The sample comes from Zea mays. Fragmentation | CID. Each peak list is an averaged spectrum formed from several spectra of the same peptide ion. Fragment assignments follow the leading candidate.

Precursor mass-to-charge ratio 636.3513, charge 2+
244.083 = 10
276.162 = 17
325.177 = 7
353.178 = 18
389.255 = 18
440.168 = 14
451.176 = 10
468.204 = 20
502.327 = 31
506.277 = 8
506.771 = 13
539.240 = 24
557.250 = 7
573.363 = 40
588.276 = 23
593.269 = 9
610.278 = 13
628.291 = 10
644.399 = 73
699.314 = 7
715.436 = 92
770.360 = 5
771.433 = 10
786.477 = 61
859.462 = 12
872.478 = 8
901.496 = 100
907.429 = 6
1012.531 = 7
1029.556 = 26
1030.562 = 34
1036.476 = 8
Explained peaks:
* 276.162 = y2
* 502.327 = y4
* 573.363 = y5
* 644.399 = y6
* 715.436 = y7
* 786.477 = y8
* 901.496 = y9
* 1029.556 = y10
* 557.250 = b5
* 628.291 = b6
* 699.314 = b7
* 770.360 = b8
* 1012.531 = y10-NH3
* 506.277 = y10-H2O++
* 506.771 = y10-NH3++
* 353.178 = b3-H2O
* 468.204 = b4-H2O
* 539.240 = b5-H2O
* 610.278 = b6-H2O
Ranking: {"ELQDAAAALLTR": "99%"}
Mods: none; Elemental formula: C54H94N16O19; Calculated monoisotopic mass: 1270.6881 Da; Cleavages seen: 8 of 11